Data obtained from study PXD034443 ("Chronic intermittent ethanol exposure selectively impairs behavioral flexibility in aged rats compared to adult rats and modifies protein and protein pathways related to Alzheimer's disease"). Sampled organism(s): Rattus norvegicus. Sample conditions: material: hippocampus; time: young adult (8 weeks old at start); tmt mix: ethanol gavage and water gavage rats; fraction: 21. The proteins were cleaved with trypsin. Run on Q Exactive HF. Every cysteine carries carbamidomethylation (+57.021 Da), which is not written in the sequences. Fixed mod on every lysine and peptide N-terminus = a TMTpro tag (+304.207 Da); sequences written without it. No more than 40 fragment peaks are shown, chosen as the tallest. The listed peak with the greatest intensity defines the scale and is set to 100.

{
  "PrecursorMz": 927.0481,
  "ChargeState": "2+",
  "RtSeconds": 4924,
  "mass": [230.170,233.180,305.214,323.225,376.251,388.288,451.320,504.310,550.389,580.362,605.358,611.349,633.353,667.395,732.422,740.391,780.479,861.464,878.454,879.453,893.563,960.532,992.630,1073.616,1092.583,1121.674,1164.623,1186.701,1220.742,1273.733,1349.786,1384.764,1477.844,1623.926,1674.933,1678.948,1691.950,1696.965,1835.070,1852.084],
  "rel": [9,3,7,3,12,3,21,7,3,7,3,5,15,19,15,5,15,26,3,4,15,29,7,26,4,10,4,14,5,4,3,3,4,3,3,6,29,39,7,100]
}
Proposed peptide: AQEVEVLLSEK - confident, 99%
PTMs: only the fixed ones
Elemental formula: C70[13C]14H143N15[15N]4O26
Monoisotopic mass: 1852.0803 Da
Error: +0.7 ppm
Share of listed intensity explained: 54%
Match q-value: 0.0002
Taxon: Rattus norvegicus
Order not shown by the fragments: none
Ion assignments:
mz,ion
305.214,whole tag
376.251,b1
451.320,y1
504.310,b2
580.362,y2
605.358,a3
633.353,b3
667.395,y3
732.422,b4
780.479,y4
861.464,b5
893.563,y5
960.532,b6
992.630,y6
1073.616,b7
1121.674,y7
1186.701,b8
1220.742,y8
1273.733,b9
1349.786,y9
1384.764,b10-H2O
1477.844,y10